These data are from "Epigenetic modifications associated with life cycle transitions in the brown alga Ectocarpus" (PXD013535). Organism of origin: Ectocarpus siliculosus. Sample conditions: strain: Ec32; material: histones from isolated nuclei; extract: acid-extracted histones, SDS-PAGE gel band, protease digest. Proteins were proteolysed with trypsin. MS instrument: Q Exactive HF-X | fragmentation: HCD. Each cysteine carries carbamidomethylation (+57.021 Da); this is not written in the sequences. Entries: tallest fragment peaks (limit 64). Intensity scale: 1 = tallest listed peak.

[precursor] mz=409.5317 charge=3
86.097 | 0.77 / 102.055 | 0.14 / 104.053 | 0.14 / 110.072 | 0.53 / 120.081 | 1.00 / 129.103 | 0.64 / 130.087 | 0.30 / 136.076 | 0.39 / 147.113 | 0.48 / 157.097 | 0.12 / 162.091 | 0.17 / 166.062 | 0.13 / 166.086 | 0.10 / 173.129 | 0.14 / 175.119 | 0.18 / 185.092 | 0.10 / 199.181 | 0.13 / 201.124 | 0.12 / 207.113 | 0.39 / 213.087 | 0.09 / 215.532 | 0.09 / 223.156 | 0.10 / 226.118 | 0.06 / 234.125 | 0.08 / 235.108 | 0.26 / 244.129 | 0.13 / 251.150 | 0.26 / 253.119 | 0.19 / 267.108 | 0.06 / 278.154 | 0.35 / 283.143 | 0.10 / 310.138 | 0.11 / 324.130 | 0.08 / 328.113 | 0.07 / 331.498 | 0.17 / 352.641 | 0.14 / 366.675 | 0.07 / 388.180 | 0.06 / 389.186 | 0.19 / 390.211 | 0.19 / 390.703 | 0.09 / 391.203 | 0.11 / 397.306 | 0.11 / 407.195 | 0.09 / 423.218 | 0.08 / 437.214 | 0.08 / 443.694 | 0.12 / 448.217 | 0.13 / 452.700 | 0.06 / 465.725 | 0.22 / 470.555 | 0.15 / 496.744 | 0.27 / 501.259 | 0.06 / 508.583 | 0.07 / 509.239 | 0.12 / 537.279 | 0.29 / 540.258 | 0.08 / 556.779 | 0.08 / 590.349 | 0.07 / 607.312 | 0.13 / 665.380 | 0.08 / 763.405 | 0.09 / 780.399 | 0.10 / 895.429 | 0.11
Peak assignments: F immonium at 120.081, y1 at 175.119, a2 at 207.113, b2 at 235.108, int. PDD at 328.113, y9(3+) at 331.498, y4 at 390.211, y7(2+) at 390.703, y8(2+) at 448.217, y9(2+) at 496.744, y5 at 537.279, y10(2+) at 540.258, y6 at 665.380, y7 at 780.399, y8 at 895.429
Peptide: FSPDDKFSGAR
How sure: confident
Modified residues: none; Calculated monoisotopic mass: 1225.5728 Da; Precursor mass error: +0.4 ppm; Intensity explained: 29%; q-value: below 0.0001; Protein's organism: Ectocarpus siliculosus; Precursor neutral mass: 1225.573 Da